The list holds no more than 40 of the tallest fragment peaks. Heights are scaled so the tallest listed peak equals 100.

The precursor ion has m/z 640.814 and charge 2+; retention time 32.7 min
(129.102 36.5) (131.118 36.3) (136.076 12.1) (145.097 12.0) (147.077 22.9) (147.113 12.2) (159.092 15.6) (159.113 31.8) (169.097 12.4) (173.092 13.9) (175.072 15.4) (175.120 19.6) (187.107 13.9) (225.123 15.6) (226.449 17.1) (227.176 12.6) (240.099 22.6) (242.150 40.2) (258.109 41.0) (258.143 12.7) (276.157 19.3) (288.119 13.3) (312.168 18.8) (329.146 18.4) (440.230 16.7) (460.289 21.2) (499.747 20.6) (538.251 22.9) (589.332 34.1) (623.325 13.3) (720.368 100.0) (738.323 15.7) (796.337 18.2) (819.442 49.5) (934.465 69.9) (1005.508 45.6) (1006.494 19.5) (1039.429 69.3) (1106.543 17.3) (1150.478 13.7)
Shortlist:
- SSTADVMETLAR (99%)
Formula: C51H89N15O21S
Explained intensity: 48%
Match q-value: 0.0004
Observed mass: 1279.613 Da
Matched peaks: 175.120 -> y1, 460.289 -> y4, 589.332 -> y5, 720.368 -> y6, 819.442 -> y7, 934.465 -> y8, 1005.508 -> y9, 1106.543 -> y10, 175.072 -> b2, 258.109 -> b3-H2O, 329.146 -> b4-H2O, 147.077 -> a2, 145.097 -> int. TA-CO, 173.092 -> int. TA, 288.119 -> int. TAD

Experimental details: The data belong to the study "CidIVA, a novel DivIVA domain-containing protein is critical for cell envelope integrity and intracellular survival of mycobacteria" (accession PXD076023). Experimental condition: organism: Mycobacterium smegmatis; material: cell lysate immunoprecipitate; treatment: anti-FLAG pull-down; time: 12 h growth. Cleaved with trypsin. Spectra were recorded on orbitrap using HCD fragmentation.